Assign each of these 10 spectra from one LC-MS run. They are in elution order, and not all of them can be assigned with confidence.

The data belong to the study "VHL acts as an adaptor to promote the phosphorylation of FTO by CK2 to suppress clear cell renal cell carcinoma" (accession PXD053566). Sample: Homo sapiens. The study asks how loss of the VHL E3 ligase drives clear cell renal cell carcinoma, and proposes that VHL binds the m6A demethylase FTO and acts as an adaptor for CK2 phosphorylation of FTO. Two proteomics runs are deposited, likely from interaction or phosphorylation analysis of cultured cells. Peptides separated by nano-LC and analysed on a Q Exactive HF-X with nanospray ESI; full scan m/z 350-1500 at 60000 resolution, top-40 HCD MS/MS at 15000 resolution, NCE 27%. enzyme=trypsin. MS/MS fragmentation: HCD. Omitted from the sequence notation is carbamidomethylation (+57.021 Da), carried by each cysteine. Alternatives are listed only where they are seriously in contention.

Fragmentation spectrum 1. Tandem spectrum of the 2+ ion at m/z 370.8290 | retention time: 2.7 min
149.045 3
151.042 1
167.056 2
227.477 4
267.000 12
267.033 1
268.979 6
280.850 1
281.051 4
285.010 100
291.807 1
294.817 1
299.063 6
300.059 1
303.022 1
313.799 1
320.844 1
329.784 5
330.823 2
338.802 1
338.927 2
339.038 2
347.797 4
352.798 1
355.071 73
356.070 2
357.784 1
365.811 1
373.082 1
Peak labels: none made
Sequences that fit: none found

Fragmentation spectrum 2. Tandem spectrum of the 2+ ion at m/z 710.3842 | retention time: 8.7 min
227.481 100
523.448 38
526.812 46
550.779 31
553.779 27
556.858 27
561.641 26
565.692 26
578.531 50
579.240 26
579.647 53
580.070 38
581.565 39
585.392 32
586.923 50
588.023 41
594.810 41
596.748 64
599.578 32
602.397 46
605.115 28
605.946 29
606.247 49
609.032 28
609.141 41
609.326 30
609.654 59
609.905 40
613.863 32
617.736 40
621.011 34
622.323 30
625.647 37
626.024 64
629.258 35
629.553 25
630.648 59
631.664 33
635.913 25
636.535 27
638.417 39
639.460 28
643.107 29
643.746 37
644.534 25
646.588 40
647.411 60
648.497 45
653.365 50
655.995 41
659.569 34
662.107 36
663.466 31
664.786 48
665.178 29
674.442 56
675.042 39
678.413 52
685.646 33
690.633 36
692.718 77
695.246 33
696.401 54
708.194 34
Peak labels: none made
Sequences that fit: not identified

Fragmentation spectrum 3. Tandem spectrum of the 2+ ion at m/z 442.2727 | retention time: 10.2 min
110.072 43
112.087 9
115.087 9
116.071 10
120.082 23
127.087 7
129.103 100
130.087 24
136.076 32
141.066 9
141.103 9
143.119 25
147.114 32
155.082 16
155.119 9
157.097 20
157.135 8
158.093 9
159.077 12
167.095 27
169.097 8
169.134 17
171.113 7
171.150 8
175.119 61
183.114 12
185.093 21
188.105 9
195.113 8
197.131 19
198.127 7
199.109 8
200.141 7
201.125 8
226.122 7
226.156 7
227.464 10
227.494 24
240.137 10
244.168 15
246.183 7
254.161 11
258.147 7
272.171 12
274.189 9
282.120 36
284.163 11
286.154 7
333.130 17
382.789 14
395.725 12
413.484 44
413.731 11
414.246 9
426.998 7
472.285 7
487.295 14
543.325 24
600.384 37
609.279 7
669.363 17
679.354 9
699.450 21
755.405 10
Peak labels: 175.119: y1 +R | 272.171: y2 +P | 472.285: y4 +TV | 600.384: y5 +K | 699.450: y6 +V | 185.093: b2 +SP | 284.163: b3 +V | 158.093: y1-NH3 | 254.161: y2-H2O | 157.097: a2 | 112.087: immonium R-NH3
Sequences that fit:
  SPVKTVPR	more likely than not

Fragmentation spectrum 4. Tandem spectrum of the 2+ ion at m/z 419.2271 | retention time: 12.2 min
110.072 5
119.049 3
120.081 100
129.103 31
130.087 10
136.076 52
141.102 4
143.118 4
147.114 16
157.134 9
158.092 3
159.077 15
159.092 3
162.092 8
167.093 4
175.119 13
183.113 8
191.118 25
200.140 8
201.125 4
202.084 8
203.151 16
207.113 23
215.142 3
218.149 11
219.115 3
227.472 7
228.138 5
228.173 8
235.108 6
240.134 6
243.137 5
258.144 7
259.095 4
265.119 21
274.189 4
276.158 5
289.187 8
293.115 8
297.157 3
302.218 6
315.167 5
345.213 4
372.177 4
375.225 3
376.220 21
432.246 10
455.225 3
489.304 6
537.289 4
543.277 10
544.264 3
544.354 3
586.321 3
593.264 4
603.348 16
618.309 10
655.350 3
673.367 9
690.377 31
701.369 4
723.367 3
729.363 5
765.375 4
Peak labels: 147.114: y1 +K | 218.149: y2 +A | 289.187: y3 +A | 376.220: y4 +S | 489.304: y5 +I | 603.348: y6 +N | 690.377: y7 +S | 235.108: b2 +FS | 129.103: y1-H2O | 130.087: y1-NH3 | 200.140: y2-H2O | 201.125: y2-NH3 | 586.321: y6-NH3 | 207.113: a2 | 297.157: int(SNI-H2O) | 315.167: int(SNI) | 120.081: immonium F
Sequences that fit:
  FSNISAAK	almost certain

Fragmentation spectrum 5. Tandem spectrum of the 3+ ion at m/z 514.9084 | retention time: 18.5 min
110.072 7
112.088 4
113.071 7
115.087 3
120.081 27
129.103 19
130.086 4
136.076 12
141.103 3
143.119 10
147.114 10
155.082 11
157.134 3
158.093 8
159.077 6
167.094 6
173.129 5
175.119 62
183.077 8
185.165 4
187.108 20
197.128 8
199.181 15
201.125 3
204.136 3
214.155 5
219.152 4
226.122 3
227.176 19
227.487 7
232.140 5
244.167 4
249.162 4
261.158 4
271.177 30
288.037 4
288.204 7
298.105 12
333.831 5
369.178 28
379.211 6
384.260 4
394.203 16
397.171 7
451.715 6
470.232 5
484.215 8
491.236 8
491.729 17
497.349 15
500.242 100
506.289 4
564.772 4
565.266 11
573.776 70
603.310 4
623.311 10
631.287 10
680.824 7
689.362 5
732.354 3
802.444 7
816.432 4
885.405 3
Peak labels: 175.119: y1 +R | 232.140: y2 +G | 379.211: y3 +F | 394.203: y6^2+ +RDH | 451.715: y7^2+ +D | 500.242: y8^2+ +P | 573.776: y9^2+ +F | 623.311: y10^2+ +V | 680.824: y11^2+ +D | 183.077: b2 +(pyro)-QA | 298.105: b3 +D | 397.171: b4 +V | 158.093: y1-NH3 | 885.405: y7-NH3 | 491.236: y8-H2O^2+ | 491.729: y8-NH3^2+ | 564.772: y9-H2O^2+ | 565.266: y9-NH3^2+ | 155.082: a2 | 369.178: a4 | 484.215: int(PDRD) | 110.072: immonium H | 112.088: immonium R-NH3 | 120.081: immonium F
Sequences that fit:
  (pyro)-QADVFPDRDHFGR	almost certain

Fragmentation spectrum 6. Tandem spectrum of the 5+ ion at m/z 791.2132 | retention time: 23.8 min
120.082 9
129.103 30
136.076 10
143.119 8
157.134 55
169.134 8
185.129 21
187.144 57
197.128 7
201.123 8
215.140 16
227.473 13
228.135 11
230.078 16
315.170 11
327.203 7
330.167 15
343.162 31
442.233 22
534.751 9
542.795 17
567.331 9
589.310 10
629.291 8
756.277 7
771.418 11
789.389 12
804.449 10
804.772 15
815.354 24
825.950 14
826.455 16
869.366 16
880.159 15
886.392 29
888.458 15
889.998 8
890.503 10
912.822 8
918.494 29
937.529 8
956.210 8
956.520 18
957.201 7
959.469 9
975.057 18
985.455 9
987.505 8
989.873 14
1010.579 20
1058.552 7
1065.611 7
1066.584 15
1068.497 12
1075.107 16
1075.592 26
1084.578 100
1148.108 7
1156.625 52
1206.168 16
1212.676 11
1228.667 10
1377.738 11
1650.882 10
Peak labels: 589.310: y5 | 789.389: y7 +AE | 888.458: y8 +V | 1084.578: y10 +PV | 542.795: y10^2+ | 1212.676: y11 +K | 1650.882: y15 | 825.950: y15^2+ | 889.998: y16^2+ +K | 975.057: y18^2+ +GL | 1010.579: y19^2+ +A | 1075.107: y20^2+ +E | 1156.625: y21^2+ +Y | 771.418: y21^3+ | 1206.168: y22^2+ +V | 804.449: y22^3+ | 880.159: y25^3+ +GGL | 918.494: y26^3+ +D | 989.873: y28^3+ +TL | 185.129: b2 +AI | 629.291: b6 | 815.354: b8 +AD | 886.392: b9 +A | 985.455: b10 +V | 129.103: y1-H2O | 1066.584: y10-H2O | 937.529: y17-H2O^2+ | 1148.108: y21-NH3^2+ | 869.366: b9-NH3 | 1068.497: b11-H2O | 157.134: a2 | 169.134: int(PV-CO) | 187.144: int(TL-CO) | 197.128: int(PV) | 201.123: int(IS) | 215.140: int(TL) | 228.135: int(NL) | 230.078: int(DGG) | 327.203: int(GGLV) | 330.167: int(TLD) | 343.162: int(LDGG) | 120.082: immonium F | 136.076: immonium Y | 826.455: y15^2+ M+1 | 890.503: y16^2+ M+1
Sequences that fit:
  AISNNEADAVTLDGGLVYEAGLKPNNLKPVVAEFHGTK	almost certain

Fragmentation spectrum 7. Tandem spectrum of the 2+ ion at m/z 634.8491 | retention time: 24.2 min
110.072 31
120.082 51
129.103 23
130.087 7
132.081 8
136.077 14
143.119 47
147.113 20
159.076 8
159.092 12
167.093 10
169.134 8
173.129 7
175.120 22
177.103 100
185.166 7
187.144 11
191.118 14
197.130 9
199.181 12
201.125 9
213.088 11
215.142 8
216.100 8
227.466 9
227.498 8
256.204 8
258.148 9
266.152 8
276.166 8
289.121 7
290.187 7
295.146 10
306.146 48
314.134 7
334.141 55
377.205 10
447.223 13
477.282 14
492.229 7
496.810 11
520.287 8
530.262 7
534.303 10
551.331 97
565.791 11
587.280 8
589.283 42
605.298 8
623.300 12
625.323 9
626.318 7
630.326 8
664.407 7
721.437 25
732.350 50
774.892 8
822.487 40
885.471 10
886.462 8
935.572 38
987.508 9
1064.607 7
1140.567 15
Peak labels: 147.113: y1 +K | 822.487: y7 | 935.572: y8 +L | 334.141: b3 +MTT | 447.223: b4 +L | 129.103: y1-H2O | 130.087: y1-NH3 | 306.146: a3 | 120.082: immonium F
Sequences that fit:
  MTTLKEAVTFK	more likely than not

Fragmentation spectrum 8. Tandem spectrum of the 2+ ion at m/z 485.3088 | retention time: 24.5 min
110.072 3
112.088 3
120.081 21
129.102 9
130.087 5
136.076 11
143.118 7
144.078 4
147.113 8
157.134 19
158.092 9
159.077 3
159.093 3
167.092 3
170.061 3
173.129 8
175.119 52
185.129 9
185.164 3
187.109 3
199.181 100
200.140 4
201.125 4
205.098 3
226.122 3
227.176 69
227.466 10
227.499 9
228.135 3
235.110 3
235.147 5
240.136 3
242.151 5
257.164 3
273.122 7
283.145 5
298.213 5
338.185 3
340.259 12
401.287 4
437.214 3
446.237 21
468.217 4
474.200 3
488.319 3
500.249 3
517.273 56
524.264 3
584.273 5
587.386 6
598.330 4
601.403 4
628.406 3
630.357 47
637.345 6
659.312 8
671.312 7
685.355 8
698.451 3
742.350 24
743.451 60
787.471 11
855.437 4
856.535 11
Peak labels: 175.119: y1 +R | 446.237: y4 +GVD | 517.273: y5 +A | 630.357: y6 +L | 743.451: y7 +L | 856.535: y8 +L | 227.176: b2 +LL | 340.259: b3 +L | 158.092: y1-NH3 | 273.122: y2-NH3 | 500.249: y5-NH3 | 199.181: a2 | 157.134: int(LA-CO) | 185.129: int(LA) | 228.135: int(AGV) | 242.151: int(LAG) | 298.213: int(LLA) | 112.088: immonium R-NH3
Sequences that fit:
  LLLLAGVDR	highly likely

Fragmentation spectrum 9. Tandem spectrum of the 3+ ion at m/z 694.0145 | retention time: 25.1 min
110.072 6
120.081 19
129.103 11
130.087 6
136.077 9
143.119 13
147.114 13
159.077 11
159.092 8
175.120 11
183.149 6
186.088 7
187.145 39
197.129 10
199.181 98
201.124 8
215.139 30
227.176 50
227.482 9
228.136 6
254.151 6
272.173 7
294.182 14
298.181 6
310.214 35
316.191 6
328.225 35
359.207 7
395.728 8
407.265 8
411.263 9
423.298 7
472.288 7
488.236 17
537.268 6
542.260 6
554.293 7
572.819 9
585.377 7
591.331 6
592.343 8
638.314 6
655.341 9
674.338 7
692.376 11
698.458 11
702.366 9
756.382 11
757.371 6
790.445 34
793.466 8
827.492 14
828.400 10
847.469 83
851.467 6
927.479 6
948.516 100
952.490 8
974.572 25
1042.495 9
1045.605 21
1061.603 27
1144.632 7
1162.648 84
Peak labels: none made
Sequences that fit: not identified

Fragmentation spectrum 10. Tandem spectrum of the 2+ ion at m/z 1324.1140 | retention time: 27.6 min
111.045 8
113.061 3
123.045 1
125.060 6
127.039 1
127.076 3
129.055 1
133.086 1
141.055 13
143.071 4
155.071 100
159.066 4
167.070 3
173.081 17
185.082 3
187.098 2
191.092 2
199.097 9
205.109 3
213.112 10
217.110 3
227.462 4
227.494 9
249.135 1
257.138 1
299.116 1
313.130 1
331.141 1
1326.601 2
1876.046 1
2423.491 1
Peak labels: none made
Sequences that fit: none found